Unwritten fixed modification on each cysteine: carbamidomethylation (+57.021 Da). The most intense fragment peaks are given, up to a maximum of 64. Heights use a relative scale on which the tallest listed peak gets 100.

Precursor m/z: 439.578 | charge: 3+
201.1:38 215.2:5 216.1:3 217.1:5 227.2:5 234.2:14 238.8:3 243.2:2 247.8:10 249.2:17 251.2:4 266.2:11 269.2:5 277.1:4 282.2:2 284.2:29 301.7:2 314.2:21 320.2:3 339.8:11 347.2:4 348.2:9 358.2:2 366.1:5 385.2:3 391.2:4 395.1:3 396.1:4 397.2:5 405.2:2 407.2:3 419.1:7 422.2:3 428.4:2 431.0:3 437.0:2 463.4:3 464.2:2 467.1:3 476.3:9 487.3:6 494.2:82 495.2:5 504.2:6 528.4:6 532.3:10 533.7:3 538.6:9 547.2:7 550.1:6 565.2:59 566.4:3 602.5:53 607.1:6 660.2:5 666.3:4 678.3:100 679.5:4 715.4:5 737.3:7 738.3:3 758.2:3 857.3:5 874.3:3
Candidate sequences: {"LSELHAGYVISK": "near certain"}
PTMs: none
Theoretical neutral mass: 1315.7136 Da
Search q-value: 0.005
From protein: Uncharacterized UDP-glucosyltransferase YdhE (ydhE, O05496)
Organism: Bacillus subtilis
Residues the ladder does not order: G7-V9, S11-K12
Annotated peaks: 234.2 [y2 +SK], 347.2 [y3 +I], 666.3 [y6 +GYV], 737.3 [y7 +A], 874.3 [y8 +H], 494.2 [y9²⁺ +L], 602.5 [y11²⁺ +SE], 201.1 [b2 +LS], 738.3 [y7 iso1]

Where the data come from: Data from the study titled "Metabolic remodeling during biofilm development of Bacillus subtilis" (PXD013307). Biological source: Bacillus subtilis subsp. subtilis NCIB 3610 = ATCC 6051 = DSM 10. Experimental condition: strain: NCIB 3610; material: pellicle biofilm cells; time: 28 h. Proteolytic enzyme: trypsin. Spectra were acquired by HCD fragmentation. The fragment scans are low resolution (about ±0.5 m/z).